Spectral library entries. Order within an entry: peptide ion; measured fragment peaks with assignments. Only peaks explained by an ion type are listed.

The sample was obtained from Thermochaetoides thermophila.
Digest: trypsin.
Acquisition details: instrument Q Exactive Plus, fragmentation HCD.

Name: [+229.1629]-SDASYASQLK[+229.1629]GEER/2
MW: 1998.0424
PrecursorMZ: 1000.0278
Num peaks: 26
175.118 15 y1
230.170 18 intact tag
304.161 19 y2
317.202 6 b1
432.228 36 b2
490.225 7 y4
503.265 10 b3
590.297 10 b4
725.369 5 a5
748.895 5 y11++
753.360 10 b5
755.421 5 b10++
784.417 35 y12++
824.396 10 b6
847.482 6 y5
912.969 14 b13++
991.020 51 parent-H2O++
991.517 100 parent-NH3++
1039.485 7 b8
1088.622 5 y7
1152.572 5 b9
1175.656 13 y8
1246.692 11 y9
1409.759 10 y10
1496.787 10 y11
1567.824 17 y12
Match confidence: 99%

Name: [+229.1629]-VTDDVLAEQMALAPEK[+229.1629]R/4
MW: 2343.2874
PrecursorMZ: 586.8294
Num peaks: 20
104.053 8 imm(M)
175.119 15 y1
230.170 9 intact tag
379.739 9 y4++
415.257 12 y5++
471.799 15 y6++
507.318 37 y7++
545.312 8 b3
572.838 40 y8++
628.354 15 y9-NH3++
636.867 34 y9++
660.339 91 b4
692.384 8 y10-H2O++
701.389 35 y10++
736.908 54 y11++
758.472 10 y4
759.408 100 b5
793.450 11 y12++
872.492 27 b6
943.522 11 b7
Match confidence: 99%

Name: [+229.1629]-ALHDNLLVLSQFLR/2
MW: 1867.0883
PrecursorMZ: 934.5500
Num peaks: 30
110.071 22 imm(H)
120.080 12 imm(F)
175.119 34 y1
230.170 77 intact tag
273.212 30 a1
301.206 87 b1
386.296 21 a2
414.290 76 b2
503.797 38 b7++
523.354 15 a3
551.349 30 b3
553.331 24 b8++
650.362 19 y5
666.377 81 b4
763.445 31 y6
780.418 23 b5
862.513 31 y7
865.508 13 a6
893.504 34 b6
925.545 24 parent-H2O++
926.042 62 parent-NH3++
975.599 38 y8
1006.586 41 b7
1088.685 21 y9
1105.652 26 b8
1202.724 100 y10
1218.736 16 b9
1317.749 60 y11
1454.808 64 y12
1567.894 22 y13
Match confidence: 99%

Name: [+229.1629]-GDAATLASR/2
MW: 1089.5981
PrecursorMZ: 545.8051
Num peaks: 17
158.092 25 y1-NH3
175.118 78 y1
230.170 77 intact tag
245.124 34 y2-NH3
316.160 19 y3-NH3
402.217 57 b2
473.256 16 b3
536.798 62 parent-H2O++
618.355 13 y6
627.328 36 b5-H2O
645.339 100 b5
689.393 91 y7
740.419 11 b6-H2O
758.423 71 b6
804.419 11 y8
829.461 59 b7
916.488 32 b8
Match confidence: 99%